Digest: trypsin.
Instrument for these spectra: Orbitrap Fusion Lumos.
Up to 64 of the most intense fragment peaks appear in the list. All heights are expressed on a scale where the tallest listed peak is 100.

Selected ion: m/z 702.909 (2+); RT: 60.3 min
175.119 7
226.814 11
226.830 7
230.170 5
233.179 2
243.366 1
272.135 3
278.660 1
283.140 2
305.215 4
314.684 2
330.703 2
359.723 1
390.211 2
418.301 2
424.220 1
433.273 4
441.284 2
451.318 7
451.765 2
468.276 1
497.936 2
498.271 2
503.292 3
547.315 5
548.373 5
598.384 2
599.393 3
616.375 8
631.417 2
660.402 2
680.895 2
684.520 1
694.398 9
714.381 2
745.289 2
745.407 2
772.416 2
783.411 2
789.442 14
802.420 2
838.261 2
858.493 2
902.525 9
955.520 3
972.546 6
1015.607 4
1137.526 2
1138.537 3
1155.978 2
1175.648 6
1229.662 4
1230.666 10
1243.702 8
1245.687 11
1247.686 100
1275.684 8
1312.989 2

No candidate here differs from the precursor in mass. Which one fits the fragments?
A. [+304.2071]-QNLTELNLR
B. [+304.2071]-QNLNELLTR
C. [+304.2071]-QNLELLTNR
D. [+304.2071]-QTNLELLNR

C, which is [+304.2071]-QNLELLTNR. Ion matches (b and y): 7 for A, 7 for B, 12 for C and 3 for D.

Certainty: 0.99
Fragment matches: 175.119 (y1); 390.211 (y3); 503.292 (y4); 616.375 (y5); 858.493 (y7); 972.546 (y8); 433.273 (b1); 547.315 (b2); 660.402 (b3); 789.442 (b4); 902.525 (b5); 1015.607 (b6); 272.135 (y2-NH3); 955.520 (y8-NH3); 772.416 (b4-NH3); 694.398 (precursor-NH3++); 305.215 (cleaved tag)